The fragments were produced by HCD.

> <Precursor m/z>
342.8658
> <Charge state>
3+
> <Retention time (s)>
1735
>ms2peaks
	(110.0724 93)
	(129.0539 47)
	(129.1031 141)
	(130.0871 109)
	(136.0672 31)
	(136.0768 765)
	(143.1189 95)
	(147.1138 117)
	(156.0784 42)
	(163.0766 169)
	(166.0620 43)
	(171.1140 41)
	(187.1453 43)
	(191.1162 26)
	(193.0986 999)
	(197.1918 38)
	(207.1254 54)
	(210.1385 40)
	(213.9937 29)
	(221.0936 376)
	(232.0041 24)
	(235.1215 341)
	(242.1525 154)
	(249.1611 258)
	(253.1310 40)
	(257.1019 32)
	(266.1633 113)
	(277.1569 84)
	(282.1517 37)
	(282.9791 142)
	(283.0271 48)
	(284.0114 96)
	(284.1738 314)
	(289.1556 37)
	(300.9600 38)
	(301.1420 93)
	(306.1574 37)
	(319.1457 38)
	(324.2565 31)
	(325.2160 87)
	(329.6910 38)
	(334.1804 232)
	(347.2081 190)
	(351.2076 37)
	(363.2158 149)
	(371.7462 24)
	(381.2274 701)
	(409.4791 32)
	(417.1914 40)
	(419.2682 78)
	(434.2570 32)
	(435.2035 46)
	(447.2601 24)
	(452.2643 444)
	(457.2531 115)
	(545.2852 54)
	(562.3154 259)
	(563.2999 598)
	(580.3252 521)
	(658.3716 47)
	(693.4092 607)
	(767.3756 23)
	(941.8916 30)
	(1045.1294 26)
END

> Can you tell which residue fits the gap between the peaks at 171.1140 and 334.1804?
The spacing comes out at 163.0664. That corresponds to tyrosine (Y), residue mass 163.0633.

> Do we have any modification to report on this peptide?
Modifications to report: none.

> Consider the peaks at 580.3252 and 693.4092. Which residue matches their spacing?
The gap amounts to 113.0840; the matching residue is leucine or isoleucine (L/I) at residue mass 113.0841.

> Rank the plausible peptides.
* IGYIQAPHK (prob. 99%)

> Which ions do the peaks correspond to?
[(110.0724, "immonium H"), (129.1031, "y1-18"), (130.0871, "y1-17"), (136.0768, "immonium Y"), (143.1189, "a2"), (147.1138, "y1"), (171.1140, "b2"), (191.1162, "y3^2+"), (193.0986, "internal GY-28"), (207.1254, "internal PH-28"), (221.0936, "internal GY"), (235.1215, "internal PH"), (242.1525, "internal IQ"), (249.1611, "internal YI-28"), (266.1633, "y2-18"), (277.1569, "internal YI"), (282.1517, "y5-17^2+"), (284.1738, "y2"), (306.1574, "internal APH"), (334.1804, "b3"), (347.2081, "y6^2+"), (363.2158, "y3-18"), (381.2274, "y3"), (419.2682, "a4"), (434.2570, "y4-18"), (447.2601, "b4"), (452.2643, "y4"), (457.2531, "y8^2+"), (563.2999, "y5-17"), (580.3252, "y5"), (693.4092, "y6")]

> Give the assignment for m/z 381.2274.
What appears at m/z 381.2274 is y3, namely the last 3 residues (PHK), charge 1+.